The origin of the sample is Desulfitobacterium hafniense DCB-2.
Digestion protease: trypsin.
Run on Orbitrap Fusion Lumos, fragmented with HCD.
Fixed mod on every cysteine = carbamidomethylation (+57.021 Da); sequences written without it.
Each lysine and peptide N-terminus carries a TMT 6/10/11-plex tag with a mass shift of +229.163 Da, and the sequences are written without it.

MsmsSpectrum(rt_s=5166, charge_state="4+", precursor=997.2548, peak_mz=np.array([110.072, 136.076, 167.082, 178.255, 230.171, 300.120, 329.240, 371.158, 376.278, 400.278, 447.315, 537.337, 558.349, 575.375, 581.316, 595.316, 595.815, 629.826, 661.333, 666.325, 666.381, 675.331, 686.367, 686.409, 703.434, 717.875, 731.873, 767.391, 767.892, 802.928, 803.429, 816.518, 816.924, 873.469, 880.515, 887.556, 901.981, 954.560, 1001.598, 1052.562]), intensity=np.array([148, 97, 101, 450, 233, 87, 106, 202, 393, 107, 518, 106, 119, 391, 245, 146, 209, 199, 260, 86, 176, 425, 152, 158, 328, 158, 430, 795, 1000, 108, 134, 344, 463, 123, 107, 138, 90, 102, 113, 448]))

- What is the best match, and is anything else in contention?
  1. VAHETLGDHCLAVIGASETM[Oxidation]PSADYNNALQQAK: 0.99

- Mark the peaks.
  376.278 y1 | 447.315 y2 | 575.375 y3 | 703.434 y4 | 816.518 y5 | 887.556 y6 | 1001.598 y7 | 329.240 b1 | 400.278 b2 | 537.337 b3 | 666.381 b4 | 880.515 b6 | 1052.562 b8 | 595.316 b9²⁺ | 675.331 b10²⁺ | 731.873 b11²⁺ | 767.391 b12²⁺ | 816.924 b13²⁺ | 873.469 b14²⁺ | 901.981 b15²⁺ | 558.349 y3-NH3 | 686.409 y4-NH3 | 767.892 y12-NH3²⁺ | 666.325 b10-H2O²⁺ | 371.158 int PSAD | 110.072 immonium H | 136.076 immonium Y | 230.171 intact tag | 595.815 b9²⁺ isotope